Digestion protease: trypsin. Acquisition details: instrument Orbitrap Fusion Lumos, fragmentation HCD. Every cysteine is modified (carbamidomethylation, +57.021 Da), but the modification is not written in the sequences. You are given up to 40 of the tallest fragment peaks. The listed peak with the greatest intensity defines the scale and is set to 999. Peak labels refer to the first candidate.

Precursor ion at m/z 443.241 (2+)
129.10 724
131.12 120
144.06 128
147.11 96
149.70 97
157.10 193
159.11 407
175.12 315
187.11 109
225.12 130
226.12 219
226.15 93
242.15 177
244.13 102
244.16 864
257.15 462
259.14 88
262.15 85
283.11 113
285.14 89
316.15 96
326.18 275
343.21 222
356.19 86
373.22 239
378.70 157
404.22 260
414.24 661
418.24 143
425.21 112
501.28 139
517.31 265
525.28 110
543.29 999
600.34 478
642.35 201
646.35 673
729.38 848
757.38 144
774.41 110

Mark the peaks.
175.12: y1+ | 343.21: y3+ | 414.24: y4+ | 543.29: y5+ | 642.35: y6+ | 729.38: y7+ | 157.10: b2+ | 244.13: b3+ | 326.18: y3-NH3+ | 525.28: y5-H2O+ | 356.19: y7-H2O++ | 226.12: b3-H2O+ | 129.10: a2+ | 159.11: int(VS-CO) | 187.11: int(VS) | 316.15: int(SVE)

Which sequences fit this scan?
GVSVEAPAR
Est. probability: 0.99
Close rivals: nothing close

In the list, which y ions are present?
y1, y3, y4, y5, y6 and y7.

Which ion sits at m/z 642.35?
m/z 642.35 represents y6+, namely the last 6 residues (VEAPAR), charge 1+.

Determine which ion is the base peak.
At m/z 543.29 the ion is y5+, which denotes the last 5 residues (EAPAR), charge 1+.